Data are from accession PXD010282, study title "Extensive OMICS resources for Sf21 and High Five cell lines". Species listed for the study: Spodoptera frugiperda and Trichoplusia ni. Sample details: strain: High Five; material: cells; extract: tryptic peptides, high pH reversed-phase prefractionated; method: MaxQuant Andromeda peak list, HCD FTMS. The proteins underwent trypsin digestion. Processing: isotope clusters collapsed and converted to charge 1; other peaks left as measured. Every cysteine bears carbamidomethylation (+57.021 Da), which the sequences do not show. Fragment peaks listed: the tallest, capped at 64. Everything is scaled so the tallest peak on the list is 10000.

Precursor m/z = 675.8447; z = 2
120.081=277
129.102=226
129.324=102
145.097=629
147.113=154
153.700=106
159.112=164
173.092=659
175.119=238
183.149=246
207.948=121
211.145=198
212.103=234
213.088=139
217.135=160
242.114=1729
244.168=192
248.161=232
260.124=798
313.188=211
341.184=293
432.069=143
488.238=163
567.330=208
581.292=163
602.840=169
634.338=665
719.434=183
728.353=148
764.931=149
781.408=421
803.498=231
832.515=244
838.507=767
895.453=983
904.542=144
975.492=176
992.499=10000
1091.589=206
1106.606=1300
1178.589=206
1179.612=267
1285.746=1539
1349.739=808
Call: TASVPNFSQIMR
Confidence: 50%
Not ruled out: TASVPNFSQLMR, probability 50%
Ions assigned (first sequence): y1 = 175.119 | y5 = 634.338 | y6 = 781.408 | y7 = 895.453 | y8 = 992.499 | y10 = 1178.589 | b2 = 173.092 | b3 = 260.124 | y8-NH3++ = 488.238 | y10-NH3++ = 581.292 | b3-H2O = 242.114 | b4-H2O = 341.184 | a2 = 145.097 | internal PN = 212.103 | imm. F = 120.081